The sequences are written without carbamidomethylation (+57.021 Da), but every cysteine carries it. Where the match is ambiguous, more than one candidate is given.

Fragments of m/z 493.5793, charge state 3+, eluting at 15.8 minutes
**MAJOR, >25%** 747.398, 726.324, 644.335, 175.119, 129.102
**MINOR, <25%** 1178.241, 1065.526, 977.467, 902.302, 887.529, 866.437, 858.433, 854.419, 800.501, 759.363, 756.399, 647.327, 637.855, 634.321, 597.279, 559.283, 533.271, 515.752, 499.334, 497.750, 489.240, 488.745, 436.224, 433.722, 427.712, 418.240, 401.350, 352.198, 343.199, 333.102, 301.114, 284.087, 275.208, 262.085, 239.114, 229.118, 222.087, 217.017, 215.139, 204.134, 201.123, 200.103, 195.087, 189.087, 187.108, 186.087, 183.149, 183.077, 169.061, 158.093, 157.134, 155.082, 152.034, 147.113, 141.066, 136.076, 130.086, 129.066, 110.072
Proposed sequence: GQDLAQGNEQYKK
Estimated probability: 99%
Theoretical neutral mass: 1477.7161 Da; Mass error: -0.0 ppm; Intensity explained: 37%; Bond coverage: 7 of 12; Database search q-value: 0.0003; Protein match: HAM1-like N-terminal domain-containing protein (A0A0F7SG25); Location: 403-415; Taxon: Phaffia rhodozyma; Observed mass: 1477.716 Da
Annotation: y1-H2O (129.102) | y1-NH3 (130.086) | imm Y (136.076) | y1 (147.113) | a2 (158.093) | b2-NH3 (169.061) | b2 (186.087) | y2 (275.208) | b3-NH3 (284.087) | b3 (301.114) | y7 2+ (433.722) | y8-H2O 2+ (488.745) | y8-NH3 2+ (489.240) | y8 2+ (497.750) | y9 2+ (533.271) | y11 2+ (647.327) | y7 (866.437) | y8-NH3 (977.467) | y9 (1065.526)

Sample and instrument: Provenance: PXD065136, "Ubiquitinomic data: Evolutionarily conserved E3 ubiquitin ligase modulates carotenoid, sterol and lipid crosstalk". Sampled organism(s): Phaffia rhodozyma. Sample conditions: strain: CBS 6938; material: cells; time: 12 h culture; extract: K-ε-GG ubiquitin remnant peptide enrichment. Protein digestion was performed with trypsin. Instrument: Q Exactive HF-X; fragmentation: HCD.